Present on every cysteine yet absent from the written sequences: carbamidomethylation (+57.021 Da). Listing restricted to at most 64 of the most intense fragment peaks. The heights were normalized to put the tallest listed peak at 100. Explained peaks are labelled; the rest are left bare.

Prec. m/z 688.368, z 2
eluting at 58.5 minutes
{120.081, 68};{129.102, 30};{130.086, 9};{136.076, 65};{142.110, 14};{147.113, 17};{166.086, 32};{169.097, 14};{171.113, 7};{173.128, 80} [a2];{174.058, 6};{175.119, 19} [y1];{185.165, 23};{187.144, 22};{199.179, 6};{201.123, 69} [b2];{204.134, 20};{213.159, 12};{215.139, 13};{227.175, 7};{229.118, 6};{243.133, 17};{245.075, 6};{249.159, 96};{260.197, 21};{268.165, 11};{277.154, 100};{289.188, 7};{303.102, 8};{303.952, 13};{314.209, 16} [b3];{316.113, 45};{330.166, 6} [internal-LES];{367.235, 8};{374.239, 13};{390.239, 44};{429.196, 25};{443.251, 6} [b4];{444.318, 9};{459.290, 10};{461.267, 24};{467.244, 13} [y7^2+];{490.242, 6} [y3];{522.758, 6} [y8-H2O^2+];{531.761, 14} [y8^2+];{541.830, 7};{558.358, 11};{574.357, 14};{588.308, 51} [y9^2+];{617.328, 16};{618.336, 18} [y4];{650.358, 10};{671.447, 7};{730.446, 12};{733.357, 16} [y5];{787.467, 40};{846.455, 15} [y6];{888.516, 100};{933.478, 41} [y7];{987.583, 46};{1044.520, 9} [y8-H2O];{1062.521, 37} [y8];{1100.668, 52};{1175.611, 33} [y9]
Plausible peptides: {"SILESLDKWER": "99%"}
Modifications: none
Share of listed intensity explained: 29%
Cleavages seen: 8 of 10
Protein: cAMP-dependent protein kinase type I-alpha regulatory subunit (PRKAR1A, P10644)
Organism: Homo sapiens
Observed mass: 1374.721 Da

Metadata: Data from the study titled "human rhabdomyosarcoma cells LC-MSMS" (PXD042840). The specimen is from Homo sapiens. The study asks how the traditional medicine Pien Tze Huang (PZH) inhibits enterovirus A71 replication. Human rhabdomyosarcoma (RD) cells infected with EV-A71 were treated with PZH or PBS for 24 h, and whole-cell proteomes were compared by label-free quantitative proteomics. Recorded for this sample: strain: RD cell line; EV-A71 strain H; material: cells; medium: DMEM with 2% FBS; treatment: EV-A71 infection + vehicle (PBS); dose: MOI 0.01; time: 24 h. The digesting enzyme was trypsin. The measurements used Q Exactive HF as the mass spectrometer and HCD for fragmentation.